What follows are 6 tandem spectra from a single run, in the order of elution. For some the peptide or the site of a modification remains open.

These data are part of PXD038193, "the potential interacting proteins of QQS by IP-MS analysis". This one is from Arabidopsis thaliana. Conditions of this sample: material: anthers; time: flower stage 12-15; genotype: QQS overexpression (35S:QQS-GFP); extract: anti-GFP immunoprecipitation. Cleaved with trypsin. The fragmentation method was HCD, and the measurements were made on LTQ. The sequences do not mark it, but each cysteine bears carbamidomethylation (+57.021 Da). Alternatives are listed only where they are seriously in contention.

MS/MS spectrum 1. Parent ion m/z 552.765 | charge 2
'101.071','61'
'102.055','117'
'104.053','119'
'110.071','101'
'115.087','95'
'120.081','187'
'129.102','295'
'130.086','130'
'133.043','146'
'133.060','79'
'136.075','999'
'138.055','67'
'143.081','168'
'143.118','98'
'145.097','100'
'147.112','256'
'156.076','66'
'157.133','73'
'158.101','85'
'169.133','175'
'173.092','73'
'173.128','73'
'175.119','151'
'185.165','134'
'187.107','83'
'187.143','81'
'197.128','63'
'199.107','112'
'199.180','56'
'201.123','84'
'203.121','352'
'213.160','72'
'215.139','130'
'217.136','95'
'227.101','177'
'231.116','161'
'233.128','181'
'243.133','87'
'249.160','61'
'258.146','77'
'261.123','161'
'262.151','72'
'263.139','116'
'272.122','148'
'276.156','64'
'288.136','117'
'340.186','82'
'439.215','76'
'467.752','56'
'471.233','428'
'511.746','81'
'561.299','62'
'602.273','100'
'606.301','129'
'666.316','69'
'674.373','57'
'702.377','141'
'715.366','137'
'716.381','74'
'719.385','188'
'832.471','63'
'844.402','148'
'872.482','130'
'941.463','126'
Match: YPEIYYEK [secure, 99%]
Mods: none | Matched intensity: 40%
Peak assignments: imm. E = 102.055 | y1-H2O = 129.102 | y1-NH3 = 130.086 | imm. Y = 136.075 | y1 = 147.112 | a2 = 233.128 | y2-H2O = 258.146 | b2 = 261.123 | y2 = 276.156 | internal PEI = 340.186 | y3 = 439.215 | y7++ = 471.233 | y4 = 602.273 | b5 = 666.316 | y5 = 715.366 | y6 = 844.402 | y7 = 941.463

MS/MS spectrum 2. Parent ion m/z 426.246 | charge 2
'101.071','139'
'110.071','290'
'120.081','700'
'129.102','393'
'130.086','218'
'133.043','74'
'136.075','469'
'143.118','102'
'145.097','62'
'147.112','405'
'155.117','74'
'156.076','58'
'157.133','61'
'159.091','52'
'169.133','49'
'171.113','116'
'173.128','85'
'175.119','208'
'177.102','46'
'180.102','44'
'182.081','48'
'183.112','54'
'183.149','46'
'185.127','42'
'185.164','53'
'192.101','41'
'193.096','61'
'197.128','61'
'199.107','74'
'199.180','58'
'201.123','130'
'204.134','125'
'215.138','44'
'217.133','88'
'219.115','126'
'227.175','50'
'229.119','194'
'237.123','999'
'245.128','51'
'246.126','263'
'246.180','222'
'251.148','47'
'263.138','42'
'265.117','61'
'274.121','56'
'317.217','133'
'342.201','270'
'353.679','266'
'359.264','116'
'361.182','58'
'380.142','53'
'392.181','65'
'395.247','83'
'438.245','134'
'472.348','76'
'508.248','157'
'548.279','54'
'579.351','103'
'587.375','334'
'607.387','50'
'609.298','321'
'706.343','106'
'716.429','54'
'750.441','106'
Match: TYDILVK [secure, 99%]
Mods: none | Matched intensity: 41%
Peak assignments: y1-H2O = 129.102 | y1-NH3 = 130.086 | imm. Y = 136.075 | y1 = 147.112 | a2 = 237.123 | y2 = 246.180 | b2 = 265.117 | internal DIL = 342.201 | y3 = 359.264 | b3 = 380.142 | internal YDI = 392.181 | y4 = 472.348 | y5 = 587.375 | y6 = 750.441

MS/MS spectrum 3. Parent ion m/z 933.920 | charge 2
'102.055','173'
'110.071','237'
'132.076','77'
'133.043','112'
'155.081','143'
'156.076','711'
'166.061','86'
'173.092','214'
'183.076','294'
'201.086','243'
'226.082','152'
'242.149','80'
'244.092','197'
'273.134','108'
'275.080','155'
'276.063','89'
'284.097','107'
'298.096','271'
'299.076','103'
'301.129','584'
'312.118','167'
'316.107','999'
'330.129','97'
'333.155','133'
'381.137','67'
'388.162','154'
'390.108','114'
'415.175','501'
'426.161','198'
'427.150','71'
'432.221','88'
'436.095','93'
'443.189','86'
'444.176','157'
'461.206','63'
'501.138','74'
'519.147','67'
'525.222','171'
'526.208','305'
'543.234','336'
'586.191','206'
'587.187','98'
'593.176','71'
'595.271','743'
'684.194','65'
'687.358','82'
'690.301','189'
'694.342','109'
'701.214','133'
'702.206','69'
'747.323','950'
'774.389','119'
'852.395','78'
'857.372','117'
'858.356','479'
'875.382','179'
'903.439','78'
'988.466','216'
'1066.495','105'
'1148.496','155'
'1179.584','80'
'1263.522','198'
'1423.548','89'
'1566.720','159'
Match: YHSNADLYESPAASWR [probable, 90%]
Mods: none | Matched intensity: 15%
Peak assignments: imm. E = 102.055 | imm. H = 110.071 | a2 = 273.134 | b2 = 301.129 | b3 = 388.162 | y6 = 687.358 | y7 = 774.389 | y15++ = 852.395 | y8 = 903.439 | y9 = 1066.495 | y10 = 1179.584 | y14 = 1566.720

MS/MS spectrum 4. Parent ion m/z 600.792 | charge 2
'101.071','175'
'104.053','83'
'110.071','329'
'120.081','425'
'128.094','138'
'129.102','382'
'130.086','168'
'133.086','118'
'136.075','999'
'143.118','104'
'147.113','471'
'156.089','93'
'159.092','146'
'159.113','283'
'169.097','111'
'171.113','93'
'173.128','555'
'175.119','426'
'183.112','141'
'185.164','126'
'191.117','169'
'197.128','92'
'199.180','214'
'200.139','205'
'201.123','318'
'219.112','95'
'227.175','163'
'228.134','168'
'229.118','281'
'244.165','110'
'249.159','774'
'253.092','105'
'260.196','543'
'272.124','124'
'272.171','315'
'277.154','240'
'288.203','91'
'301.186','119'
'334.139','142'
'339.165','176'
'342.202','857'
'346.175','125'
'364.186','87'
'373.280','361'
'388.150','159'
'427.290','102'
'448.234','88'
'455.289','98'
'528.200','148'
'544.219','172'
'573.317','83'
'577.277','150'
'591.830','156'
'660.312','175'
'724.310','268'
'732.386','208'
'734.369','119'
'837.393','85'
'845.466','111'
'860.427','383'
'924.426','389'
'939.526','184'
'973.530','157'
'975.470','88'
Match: LYSIM[+15.9949]EICR [secure, 99%]
Mods: oxidation on M5 | Matched intensity: 29%
Peak assignments: imm. M = 104.053 | imm. Y = 136.075 | y1 = 175.119 | a2 = 249.159 | b2 = 277.154 | b3-H2O = 346.175 | b3 = 364.186 | y3 = 448.234 | y4 = 577.277 | y5-CH4SO = 660.312 | y5 = 724.310 | y6 = 837.393 | y7-CH4SO = 860.427 | y7 = 924.426

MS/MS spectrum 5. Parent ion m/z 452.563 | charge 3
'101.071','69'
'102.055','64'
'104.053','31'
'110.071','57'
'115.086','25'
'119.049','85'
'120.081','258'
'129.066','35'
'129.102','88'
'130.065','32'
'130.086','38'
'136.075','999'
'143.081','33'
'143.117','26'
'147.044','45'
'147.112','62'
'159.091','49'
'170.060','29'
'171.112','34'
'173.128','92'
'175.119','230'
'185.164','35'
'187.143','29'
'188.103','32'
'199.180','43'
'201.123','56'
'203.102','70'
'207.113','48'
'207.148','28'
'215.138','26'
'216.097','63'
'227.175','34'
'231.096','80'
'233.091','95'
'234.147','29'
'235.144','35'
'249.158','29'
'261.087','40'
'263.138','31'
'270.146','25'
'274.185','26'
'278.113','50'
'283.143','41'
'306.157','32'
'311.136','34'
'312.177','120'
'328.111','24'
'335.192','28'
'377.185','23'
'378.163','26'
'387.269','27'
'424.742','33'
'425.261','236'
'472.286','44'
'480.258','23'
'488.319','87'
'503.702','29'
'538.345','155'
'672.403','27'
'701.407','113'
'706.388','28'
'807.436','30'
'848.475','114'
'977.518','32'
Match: YNTEFYILHR [secure, 99%]
Mods: none | Matched intensity: 64%
Peak assignments: imm. E = 102.055 | imm. H = 110.071 | imm. F = 120.081 | imm. Y = 136.075 | y1 = 175.119 | internal NT-CO = 188.103 | internal IL-CO = 199.180 | internal TE-CO = 203.102 | internal NT = 216.097 | internal IL = 227.175 | internal TE = 231.096 | b2-NH3 = 261.087 | b2 = 278.113 | internal FY-CO = 283.143 | internal FY = 311.136 | y2 = 312.177 | internal TEF = 378.163 | y6++ = 424.742 | y3 = 425.261 | y7-H2O++ = 480.258 | y4 = 538.345 | y5 = 701.407 | y6 = 848.475 | y7 = 977.518

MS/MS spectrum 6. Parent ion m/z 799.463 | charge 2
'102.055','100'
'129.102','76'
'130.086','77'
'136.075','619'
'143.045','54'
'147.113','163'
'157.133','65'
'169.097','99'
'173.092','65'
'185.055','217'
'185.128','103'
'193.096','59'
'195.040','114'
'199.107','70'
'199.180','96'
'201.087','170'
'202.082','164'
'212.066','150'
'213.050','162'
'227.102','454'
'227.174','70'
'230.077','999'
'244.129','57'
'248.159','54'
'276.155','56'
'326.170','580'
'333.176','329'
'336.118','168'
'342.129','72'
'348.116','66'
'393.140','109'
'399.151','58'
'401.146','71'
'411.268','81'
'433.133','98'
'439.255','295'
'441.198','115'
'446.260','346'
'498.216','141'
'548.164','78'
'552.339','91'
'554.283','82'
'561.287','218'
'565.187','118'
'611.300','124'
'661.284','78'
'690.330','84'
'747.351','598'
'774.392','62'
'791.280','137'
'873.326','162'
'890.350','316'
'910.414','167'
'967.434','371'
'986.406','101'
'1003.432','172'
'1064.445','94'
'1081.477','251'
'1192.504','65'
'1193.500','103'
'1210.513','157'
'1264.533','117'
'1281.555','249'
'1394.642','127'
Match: APIEQSLIQTVGITK [uncertain, 55%]
Peak assignments: imm. E = 102.055 | y1-H2O = 129.102 | y1-NH3 = 130.086 | y1 = 147.113 | b2 = 169.097 | y2 = 248.159
Further peaks fit a co-eluting peptide: DNYGDPEVIIAENGYGEDLGEK/3 at m/z 799.70, with b2 = 230.077 | y2 = 276.155 | y3 = 333.176 | b3 = 393.140 | y4 = 446.260 | y5 = 561.287 | b5 = 565.187 | y6 = 690.330 | y7 = 747.351 | b7 = 791.280 | b8 = 890.350 | y8 = 910.414 | y9 = 967.434 | b9 = 1003.432 | y10 = 1081.477 | y12 = 1281.555 | y13 = 1394.642